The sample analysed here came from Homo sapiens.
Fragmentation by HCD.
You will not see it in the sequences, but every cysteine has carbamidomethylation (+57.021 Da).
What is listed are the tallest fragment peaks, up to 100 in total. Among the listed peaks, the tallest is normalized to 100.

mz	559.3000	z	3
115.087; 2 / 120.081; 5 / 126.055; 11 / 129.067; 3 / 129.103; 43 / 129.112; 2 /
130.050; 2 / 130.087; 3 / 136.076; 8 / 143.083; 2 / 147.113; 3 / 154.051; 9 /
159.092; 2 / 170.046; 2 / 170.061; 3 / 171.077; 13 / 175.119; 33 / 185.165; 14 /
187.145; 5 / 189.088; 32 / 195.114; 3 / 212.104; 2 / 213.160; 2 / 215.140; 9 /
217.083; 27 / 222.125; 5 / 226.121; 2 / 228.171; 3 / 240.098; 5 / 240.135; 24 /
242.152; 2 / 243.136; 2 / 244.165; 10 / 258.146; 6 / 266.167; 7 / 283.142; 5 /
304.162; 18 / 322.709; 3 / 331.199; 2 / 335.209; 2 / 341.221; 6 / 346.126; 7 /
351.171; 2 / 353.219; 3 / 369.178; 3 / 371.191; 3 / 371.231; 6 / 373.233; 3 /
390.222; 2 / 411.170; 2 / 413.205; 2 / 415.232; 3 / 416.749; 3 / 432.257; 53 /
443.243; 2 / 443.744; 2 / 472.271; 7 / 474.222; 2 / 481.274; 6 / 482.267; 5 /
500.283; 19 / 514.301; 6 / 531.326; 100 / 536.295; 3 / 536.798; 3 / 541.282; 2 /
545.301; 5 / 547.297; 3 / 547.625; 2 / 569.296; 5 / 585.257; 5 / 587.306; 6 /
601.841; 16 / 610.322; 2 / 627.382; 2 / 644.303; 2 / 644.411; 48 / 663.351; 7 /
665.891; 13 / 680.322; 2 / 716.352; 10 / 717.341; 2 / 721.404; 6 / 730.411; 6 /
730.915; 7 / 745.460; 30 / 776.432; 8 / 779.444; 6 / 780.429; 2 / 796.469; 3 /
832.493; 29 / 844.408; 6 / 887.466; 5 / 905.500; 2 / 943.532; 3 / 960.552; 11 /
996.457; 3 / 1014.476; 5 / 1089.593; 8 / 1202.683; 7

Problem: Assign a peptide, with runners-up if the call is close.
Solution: SEEKLEQSTIVKER
Match confidence: 0.99

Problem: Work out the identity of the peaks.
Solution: y1 at 175.119 | IV-CO internal at 185.165 | TI-CO internal at 187.145 | a2 at 189.088 | IV internal at 213.160 | TI internal at 215.140 | b2 at 217.083 | VK internal at 228.171 | EK-H2O internal at 240.135 | LE internal at 243.136 | EK internal at 258.146 | y4 2+ at 266.167 | y2 at 304.162 | y5 2+ at 322.709 | b3 at 346.126 | EKL-H2O internal at 353.219 | LEQ internal at 371.191 | EKL internal at 371.231 | y6 2+ at 373.233 | y3-NH3 at 415.232 | y7 2+ at 416.749 | y3 at 432.257 | b4 at 474.222 | y4-NH3 at 514.301 | y4 at 531.326 | y9-H2O 2+ at 536.295 | y9-H2O 2+ isotope at 536.798 | y9 2+ at 545.301 | b5-H2O at 569.296 | b5 at 587.306 | y10 2+ at 601.841 | y5-NH3 at 627.382 | y5 at 644.411 | y11 2+ at 665.891 | b6 at 716.352 | y12-H2O 2+ at 721.404 | y12 2+ at 730.411 | y12 2+ isotope at 730.915 | y6 at 745.460 | y7 at 832.493 | b7 at 844.408 | y8-NH3 at 943.532 | y8 at 960.552 | b9-H2O at 1014.476 | y9 at 1089.593 | y10 at 1202.683

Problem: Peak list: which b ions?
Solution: b2, b3, b4, b5, b6 and b7.